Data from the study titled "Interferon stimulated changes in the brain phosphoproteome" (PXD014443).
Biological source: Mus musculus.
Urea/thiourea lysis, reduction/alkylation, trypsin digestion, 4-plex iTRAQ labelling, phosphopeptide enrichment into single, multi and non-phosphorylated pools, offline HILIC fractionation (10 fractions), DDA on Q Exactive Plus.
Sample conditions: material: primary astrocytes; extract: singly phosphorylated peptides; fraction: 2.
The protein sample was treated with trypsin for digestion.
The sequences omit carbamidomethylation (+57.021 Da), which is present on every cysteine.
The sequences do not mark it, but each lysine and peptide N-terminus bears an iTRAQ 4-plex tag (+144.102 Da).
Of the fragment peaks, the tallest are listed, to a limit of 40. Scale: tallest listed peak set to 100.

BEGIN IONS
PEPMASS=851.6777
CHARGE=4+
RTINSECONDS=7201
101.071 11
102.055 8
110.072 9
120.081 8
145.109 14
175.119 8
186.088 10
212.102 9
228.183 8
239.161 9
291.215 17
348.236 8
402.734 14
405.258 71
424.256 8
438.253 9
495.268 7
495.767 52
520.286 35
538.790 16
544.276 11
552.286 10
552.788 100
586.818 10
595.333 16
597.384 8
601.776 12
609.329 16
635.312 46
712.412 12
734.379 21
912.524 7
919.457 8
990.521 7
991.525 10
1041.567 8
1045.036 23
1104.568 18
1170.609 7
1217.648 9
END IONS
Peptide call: NKFGS[Phospho]ADNIPNLKDSLEEGQVDDGGK
Certainty: 90%
Share of listed intensity explained: 79%
Bonds covered: 9 of 25
Peaks accounted for:
  101.071 imm. Q
  102.055 imm. E
  120.081 imm. F
  145.109 tag ion
  186.088 int(GQ)
  212.102 int(PN)
  291.215 y1+
  348.236 y2+
  402.734 b5-H3PO4++
  405.258 y3+
  438.253 b6-H3PO4++
  495.767 b7-H3PO4++
  520.286 y4+
  552.788 b8-H3PO4++
  597.384 int(PNLK)
  601.776 b8++
  609.329 b9-H3PO4++
  635.312 y5+
  712.412 int(PNLKD)
  734.379 y6+
  919.457 y8+
  990.521 b7-H3PO4+
  1045.036 y17++
  1104.568 b8-H3PO4+
  1217.648 b9-H3PO4+